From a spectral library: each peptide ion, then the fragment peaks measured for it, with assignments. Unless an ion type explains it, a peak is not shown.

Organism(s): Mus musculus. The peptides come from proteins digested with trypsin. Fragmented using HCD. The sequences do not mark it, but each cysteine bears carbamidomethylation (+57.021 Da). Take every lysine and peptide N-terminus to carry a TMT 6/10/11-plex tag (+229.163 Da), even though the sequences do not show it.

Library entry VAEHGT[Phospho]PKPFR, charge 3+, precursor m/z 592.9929
110.072 [0.345] <H immonium>
112.087 [0.118] <R-NH3 immonium>
175.120 [0.328] <y1>
230.171 [0.502] <tag ion>
245.129 [0.053] <internal PF>
301.245 [0.130] <a1>
329.239 [0.181] <b1>
333.693 [0.128] <b4^2>
362.204 [0.064] <b5^2>
400.276 [0.116] <b2>
402.214 [0.083] <y3-NH3>
403.723 [0.106] <b6-H3PO4^2>
419.241 [0.127] <y3>
437.281 [0.529] <y5^2>
455.318 [0.057] <internal PK>
501.325 [0.092] <a3>
529.320 [0.374] <b3>
560.333 [1.000] <prec-H3PO4^3>
575.840 [0.106] <y8-H3PO4^2>
630.880 [0.060] <b8-H3PO4^2>
638.384 [0.059] <a4>
666.379 [0.077] <b4>
675.879 [0.109] <y10-H3PO4^2>
806.438 [0.209] <b6-H3PO4>
873.552 [0.100] <y5>
956.586 [0.057] <y6-H3PO4>
1013.612 [0.061] <y7-H3PO4>
Chance of being right: 0.99